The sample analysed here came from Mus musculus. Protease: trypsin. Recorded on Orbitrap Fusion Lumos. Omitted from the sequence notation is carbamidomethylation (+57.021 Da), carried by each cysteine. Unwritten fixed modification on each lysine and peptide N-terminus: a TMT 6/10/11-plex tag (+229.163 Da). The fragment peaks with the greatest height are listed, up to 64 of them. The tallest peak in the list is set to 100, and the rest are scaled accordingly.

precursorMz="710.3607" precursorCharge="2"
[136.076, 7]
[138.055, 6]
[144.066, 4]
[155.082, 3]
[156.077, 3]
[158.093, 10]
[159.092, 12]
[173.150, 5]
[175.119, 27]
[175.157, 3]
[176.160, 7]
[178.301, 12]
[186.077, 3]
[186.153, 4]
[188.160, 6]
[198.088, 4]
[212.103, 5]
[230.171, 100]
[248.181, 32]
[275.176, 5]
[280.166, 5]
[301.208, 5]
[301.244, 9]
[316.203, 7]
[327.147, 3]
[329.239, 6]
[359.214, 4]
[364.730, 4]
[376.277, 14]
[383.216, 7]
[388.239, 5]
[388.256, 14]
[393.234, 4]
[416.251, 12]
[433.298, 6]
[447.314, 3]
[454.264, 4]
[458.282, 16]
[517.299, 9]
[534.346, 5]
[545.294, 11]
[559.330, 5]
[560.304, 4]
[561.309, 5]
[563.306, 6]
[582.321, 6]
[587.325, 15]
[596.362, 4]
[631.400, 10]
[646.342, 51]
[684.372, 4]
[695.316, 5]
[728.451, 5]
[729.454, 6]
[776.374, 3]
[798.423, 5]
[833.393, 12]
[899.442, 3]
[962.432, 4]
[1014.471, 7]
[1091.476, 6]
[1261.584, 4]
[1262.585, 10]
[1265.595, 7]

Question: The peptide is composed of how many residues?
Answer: Length: 10 residues.

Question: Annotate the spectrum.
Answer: y(1)+ +R 175.119 | y(7)+ 833.393 | y(8)+ +E 962.432 | y(9)+ +E 1091.476 | b(1)+ +V 329.239 | b(2)+ +E 458.282 | b(3)+ +E 587.325 | b(4)+ +P 684.372 | b(5)+ +N 798.423 | y(1)-NH3+ 158.093 | a(1)+ 301.244 | a(3)+ 559.330 | Imm-W 159.092 | whole tag 230.171

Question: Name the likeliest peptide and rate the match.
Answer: VEEPNSSSWR (very strong, 99%)

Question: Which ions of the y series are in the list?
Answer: y1, y7, y8 and y9.

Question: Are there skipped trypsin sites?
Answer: No site was missed.

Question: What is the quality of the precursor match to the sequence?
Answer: A theoretical m/z of 710.3569 puts the error at +5.3 ppm.

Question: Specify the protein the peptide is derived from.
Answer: BAI1-associated protein 3 (Baiap3, Q80TT2), residues 383 to 392.